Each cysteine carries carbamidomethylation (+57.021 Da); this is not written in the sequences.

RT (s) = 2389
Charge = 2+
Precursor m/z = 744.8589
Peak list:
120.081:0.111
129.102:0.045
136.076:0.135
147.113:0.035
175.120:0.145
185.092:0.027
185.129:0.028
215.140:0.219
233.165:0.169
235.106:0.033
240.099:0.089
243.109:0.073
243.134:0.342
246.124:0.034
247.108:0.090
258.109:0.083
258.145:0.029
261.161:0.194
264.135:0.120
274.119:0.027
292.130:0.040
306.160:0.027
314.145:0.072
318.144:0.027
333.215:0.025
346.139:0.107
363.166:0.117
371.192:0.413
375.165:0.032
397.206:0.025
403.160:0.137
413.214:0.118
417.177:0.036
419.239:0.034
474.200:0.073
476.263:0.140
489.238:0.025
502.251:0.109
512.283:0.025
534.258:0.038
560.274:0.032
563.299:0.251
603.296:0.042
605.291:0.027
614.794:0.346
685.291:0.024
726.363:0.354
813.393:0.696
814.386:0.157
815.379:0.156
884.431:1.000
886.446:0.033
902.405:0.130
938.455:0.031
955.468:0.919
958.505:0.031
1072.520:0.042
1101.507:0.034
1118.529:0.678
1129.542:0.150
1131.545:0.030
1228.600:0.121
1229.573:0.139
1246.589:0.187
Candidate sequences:
#1 LEQYAASYSGLMR (secure)
Mods: none; Chemical formula: C65H101N17O21S; Theoretical neutral mass: 1487.7079 Da; Precursor error: -3.1 ppm; Intensity explained: 72%; Bonds covered: 11 of 12; Source protein: COP9 signalosome complex subunit 1 (GPS1, Q13098); Protein positions: 44-56; Neutral mass: 1487.703 Da; Residues whose order the peaks leave open: L1-E2
Annotation: 884.43 y(8), 955.47 y(9), 813.39 y(7), 1118.53 y(10), 371.19 b(3), 726.36 y(6), 614.79 y(11)-H2O 2+, 243.13 b(2), 563.30 y(5), 215.14 a(2), 1246.59 y(11), 175.12 y(1), 476.26 y(4), 1229.57 y(11)-NH3, 136.08 immonium Y, 264.14 int. QY-CO, 363.17 int. QYA, 240.10 int. EQ-H2O, 258.11 int. EQ, 292.13 int. QY, 534.26 b(4), 1101.51 y(10)-NH3, 419.24 y(3), 235.11 int. YA, 258.15 int. SGL, 605.29 b(5), 306.16 y(2)

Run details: The sample was sourced from Homo sapiens. The method of fragmentation was HCD.